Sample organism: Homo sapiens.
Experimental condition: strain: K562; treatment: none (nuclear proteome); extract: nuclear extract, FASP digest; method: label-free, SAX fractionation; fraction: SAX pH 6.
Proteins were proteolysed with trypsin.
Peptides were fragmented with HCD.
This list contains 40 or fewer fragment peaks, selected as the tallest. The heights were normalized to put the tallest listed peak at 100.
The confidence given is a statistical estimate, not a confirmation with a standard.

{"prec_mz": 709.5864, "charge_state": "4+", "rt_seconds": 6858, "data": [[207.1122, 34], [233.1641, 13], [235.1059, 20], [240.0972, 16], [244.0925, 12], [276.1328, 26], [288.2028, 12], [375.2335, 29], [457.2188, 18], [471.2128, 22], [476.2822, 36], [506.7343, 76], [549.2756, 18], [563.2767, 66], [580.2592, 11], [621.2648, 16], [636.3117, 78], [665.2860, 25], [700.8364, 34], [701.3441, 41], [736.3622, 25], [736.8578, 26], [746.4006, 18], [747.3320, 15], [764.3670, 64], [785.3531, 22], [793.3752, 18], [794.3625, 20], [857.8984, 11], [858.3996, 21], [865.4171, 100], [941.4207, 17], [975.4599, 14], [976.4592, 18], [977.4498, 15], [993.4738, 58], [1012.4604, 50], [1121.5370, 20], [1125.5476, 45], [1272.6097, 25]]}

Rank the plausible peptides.
SFVAHHDFALFQANEQQTQC[Carbamidomethyl]TSLR
Estimated confidence: near certain, 99%

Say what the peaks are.
a2 207.1122 | b2 235.1059 | internal-NE 244.0925 | internal-FQ 276.1328 | y2 288.2028 | y3 375.2335 | b8++ 471.2128 | y4 476.2822 | b9++ 506.7343 | b10++ 563.2767 | y5 636.3117 | b12++ 700.8364 | b12++ isotope 701.3441 | b13++ 736.3622 | b13++ isotope 736.8578 | y6-NH3 747.3320 | y6 764.3670 | b14++ 793.3752 | b7 794.3625 | b15++ 857.8984 | b15++ isotope 858.3996 | y7 865.4171 | b8 941.4207 | y8-H2O 975.4599 | y8-NH3 976.4592 | b17-NH3++ 977.4498 | y8 993.4738 | b9 1012.4604 | y9 1121.5370 | b10 1125.5476 | b11 1272.6097

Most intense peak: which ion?
mz=865.4171; ion=y7; description=the last 7 residues (TQCTSLR), charge 1+

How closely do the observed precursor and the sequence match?
m/z (calc) = 709.5871; error = -1.0 ppm.

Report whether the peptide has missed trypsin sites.
Missed sites: 0.

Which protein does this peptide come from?
Chromodomain-helicase-DNA-binding protein 9 (CHD9, Q3L8U1), residues 155 to 178.